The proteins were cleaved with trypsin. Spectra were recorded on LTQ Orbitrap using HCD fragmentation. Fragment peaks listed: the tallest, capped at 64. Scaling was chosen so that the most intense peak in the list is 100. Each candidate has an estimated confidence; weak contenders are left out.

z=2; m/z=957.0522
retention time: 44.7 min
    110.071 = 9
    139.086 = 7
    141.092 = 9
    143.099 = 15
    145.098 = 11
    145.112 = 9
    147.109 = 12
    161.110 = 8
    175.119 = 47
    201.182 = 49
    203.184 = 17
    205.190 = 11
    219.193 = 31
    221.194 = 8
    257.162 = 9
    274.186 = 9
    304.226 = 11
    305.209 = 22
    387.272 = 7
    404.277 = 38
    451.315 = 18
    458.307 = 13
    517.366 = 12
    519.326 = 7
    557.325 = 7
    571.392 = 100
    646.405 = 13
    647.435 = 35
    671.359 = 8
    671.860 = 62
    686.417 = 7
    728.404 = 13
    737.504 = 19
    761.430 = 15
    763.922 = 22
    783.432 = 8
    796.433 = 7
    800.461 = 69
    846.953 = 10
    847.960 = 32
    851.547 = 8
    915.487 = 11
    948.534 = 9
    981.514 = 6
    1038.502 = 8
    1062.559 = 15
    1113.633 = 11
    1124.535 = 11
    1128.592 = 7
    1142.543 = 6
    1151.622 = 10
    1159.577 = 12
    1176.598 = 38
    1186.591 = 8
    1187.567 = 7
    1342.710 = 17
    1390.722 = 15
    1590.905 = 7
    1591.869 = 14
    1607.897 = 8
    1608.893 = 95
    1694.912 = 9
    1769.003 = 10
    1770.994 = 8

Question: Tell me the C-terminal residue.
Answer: Arginine, written R.

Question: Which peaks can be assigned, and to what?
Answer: 571.392 [y5], 800.461 [y7], 671.860 [b6²⁺], 175.119 [y1], 1176.598 [y10], 305.209 [cleaved tag], 763.922 [b8²⁺], 737.504 [b1], 1342.710 [b6], 1062.559 [y9], 728.404 [b7²⁺], 458.307 [y4], 1159.577 [y10-NH3], 1113.633 [b4], 915.487 [y8], 257.162 [y2-NH3], 274.186 [y2], 948.534 [p-NH3²⁺], 783.432 [y7-NH3], 851.547 [b2], 387.272 [y3], 686.417 [y6]

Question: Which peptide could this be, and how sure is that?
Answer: [+304.2054]-K[+304.2054]NFDNDIALVR
Match confidence: 0.99

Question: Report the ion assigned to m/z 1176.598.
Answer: The ion y10 accounts for m/z 1176.598: the last 10 residues (NFDNDIALVR), charge 1+.

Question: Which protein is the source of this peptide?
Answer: Complement C1s subcomponent (C1S, Q0VCX1), residues 524 to 534.

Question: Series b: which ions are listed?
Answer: b1, b2, b4, b6, b7 and b8.

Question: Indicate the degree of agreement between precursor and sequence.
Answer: The error is -4.9 ppm relative to the theoretical m/z of 957.0569.